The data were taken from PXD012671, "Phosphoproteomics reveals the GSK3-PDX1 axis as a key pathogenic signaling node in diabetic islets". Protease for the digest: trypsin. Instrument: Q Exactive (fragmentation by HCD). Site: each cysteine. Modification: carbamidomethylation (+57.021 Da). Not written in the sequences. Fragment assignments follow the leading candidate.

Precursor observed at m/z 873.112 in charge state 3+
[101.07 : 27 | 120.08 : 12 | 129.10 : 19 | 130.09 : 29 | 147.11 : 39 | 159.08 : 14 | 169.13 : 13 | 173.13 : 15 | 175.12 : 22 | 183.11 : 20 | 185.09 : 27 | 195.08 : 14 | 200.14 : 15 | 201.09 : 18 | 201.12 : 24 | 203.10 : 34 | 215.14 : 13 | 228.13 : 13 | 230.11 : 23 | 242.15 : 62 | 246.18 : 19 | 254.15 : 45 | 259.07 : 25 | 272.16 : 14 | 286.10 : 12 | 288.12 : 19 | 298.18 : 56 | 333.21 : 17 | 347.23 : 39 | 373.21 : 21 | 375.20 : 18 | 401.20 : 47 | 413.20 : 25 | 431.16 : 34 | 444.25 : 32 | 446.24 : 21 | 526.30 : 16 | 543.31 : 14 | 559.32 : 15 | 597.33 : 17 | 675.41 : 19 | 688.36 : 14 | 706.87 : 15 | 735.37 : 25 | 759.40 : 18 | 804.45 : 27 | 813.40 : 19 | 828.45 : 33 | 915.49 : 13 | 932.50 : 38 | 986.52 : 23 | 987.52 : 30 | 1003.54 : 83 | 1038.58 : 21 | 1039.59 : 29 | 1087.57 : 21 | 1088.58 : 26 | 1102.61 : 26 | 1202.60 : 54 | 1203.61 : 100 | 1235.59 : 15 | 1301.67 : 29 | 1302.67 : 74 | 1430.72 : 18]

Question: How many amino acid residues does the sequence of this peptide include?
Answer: 25 amino acid residues.

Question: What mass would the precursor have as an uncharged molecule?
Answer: 2616.314 Da; that is (m/z − 1.00728) times 3.

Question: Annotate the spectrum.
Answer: y_1 +K (147.11), y_2 +V (246.18), y_3 +T (347.23), y_6 +NTL (675.41), y_7 +E (804.45), y_8 +Q (932.50), y_9 +A (1003.54), y_10 +V (1102.61), b_2 +LS (201.12), b_3 +A (272.16), b_4 +E (401.20), b_6 +PV (597.33), b_8 +TD (813.40), y_1-H2O (129.10), y_1-NH3 (130.09), y_8-NH3 (915.49), y_9-NH3 (986.52), b_2-H2O (183.11), b_3-H2O (254.15), a_2 (173.13), a_4 (373.21), internal SAE (288.12), internal PVT (298.18), internal PVTD (413.20), imm. Q (101.07)

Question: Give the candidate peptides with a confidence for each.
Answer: LSAEPVTDLSASDTQVAQENTLTVK
Posterior probability: 99%
Probably co-isolated: TTLQVDTLNAELAAER, charge 2, m/z 872.96; its peaks: y_1 (175.12), b_2 (203.10), y_3 (375.20), b_4 (444.25), y_4 (446.24), b_5 (543.31), y_5 (559.32), y_6 (688.36), y_7 (759.40), y_10 (1087.57), y_11 (1202.60), y_12 (1301.67)